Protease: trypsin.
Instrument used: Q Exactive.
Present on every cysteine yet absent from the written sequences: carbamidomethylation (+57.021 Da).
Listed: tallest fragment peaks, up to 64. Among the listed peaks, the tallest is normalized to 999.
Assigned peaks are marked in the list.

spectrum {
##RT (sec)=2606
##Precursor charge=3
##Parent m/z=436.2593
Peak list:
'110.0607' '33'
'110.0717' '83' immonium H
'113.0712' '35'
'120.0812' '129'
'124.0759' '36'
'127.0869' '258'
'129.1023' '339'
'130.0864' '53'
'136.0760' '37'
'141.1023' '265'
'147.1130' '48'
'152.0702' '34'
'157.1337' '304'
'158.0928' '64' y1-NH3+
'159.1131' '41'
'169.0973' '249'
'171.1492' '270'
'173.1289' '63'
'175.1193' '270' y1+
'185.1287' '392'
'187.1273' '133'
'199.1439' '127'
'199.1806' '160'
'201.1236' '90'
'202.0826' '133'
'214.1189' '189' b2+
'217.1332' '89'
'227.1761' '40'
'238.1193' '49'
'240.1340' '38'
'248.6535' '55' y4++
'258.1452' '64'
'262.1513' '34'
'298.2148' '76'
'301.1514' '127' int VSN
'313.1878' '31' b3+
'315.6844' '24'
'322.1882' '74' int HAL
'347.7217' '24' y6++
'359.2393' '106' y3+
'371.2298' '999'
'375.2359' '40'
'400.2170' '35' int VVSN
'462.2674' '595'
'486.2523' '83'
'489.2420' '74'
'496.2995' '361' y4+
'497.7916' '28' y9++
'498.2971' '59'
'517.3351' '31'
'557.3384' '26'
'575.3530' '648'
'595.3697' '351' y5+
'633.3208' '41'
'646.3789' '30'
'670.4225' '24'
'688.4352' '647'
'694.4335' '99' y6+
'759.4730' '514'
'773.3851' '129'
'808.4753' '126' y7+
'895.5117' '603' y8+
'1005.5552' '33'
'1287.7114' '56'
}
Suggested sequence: NVVVSNVVHALR
P(correct): 0.99
PTMs: none
Monoisotopic mass: 1305.7517 Da
Error: +3.3 ppm
Explained intensity: 26%
Probable co-eluting peptide: LAIISLSR [z=2] - 185.1287 b2+; 262.1513 y2+; 298.2148 b3+; 375.2359 y3+; 462.2674 y4+; 575.3530 y5+; 688.4352 y6+; 759.4730 y7+